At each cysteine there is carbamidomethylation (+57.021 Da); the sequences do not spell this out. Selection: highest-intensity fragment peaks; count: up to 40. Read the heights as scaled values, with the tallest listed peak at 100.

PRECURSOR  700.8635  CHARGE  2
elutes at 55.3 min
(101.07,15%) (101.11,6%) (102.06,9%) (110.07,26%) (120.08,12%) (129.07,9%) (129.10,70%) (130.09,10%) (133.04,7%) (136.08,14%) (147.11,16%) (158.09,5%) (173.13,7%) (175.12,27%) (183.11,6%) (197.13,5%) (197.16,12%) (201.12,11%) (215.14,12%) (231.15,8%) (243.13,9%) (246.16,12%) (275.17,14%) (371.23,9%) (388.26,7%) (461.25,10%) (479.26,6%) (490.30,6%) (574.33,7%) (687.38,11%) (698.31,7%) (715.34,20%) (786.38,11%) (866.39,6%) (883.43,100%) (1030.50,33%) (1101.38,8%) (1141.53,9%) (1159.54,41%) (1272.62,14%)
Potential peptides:
1. KIEFPAPNEEAR, 99%
Formula: C62H97N17O20; Explained intensity: 55%; Bond coverage: 8 of 11; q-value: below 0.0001
Annotation: 175.12 -> y_1, 246.16 -> y_2, 715.34 -> y_6, 786.38 -> y_7, 883.43 -> y_8, 1030.50 -> y_9, 1159.54 -> y_10, 1272.62 -> y_11, 371.23 -> b_3, 158.09 -> y_1-NH3, 698.31 -> y_6-NH3, 866.39 -> y_8-NH3, 1141.53 -> y_10-H2O, 101.11 -> a_1, 215.14 -> internal IE-CO, 243.13 -> internal IE, 102.06 -> immonium E, 120.08 -> immonium F

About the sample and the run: Origin (species): Schistosoma mansoni. Recorded for this sample: material: male head; time: adult, 45 days after mouse infection; sex: male. enzyme=trypsin.